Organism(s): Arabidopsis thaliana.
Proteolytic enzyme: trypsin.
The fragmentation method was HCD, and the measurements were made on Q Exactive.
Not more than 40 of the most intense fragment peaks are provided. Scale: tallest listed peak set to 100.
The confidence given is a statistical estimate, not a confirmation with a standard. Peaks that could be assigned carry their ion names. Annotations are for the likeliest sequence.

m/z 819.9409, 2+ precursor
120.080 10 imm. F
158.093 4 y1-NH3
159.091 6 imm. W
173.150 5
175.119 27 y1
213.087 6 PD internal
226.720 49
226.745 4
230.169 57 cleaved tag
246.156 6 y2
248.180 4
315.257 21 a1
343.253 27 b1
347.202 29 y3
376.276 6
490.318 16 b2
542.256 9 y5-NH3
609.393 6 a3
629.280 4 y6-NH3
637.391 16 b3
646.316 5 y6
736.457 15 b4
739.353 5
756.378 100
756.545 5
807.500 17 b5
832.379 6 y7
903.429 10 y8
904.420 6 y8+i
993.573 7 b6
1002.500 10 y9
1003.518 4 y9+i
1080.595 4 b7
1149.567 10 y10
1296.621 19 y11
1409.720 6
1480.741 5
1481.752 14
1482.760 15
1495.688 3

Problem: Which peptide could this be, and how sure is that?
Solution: [+229.1629]-IFFVAWSPDTAR - almost certain, 99%

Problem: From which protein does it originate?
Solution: Actin-depolymerizing factor 3 (ADF3, Q9ZSK4), residues 85 to 96 (other genes whose proteins hold it: 1).

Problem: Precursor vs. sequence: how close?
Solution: From the calculated m/z, 819.9457, an error of -5.9 ppm follows.

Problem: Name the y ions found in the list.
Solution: y1, y2, y3, y6, y7, y8, y9, y10 and y11.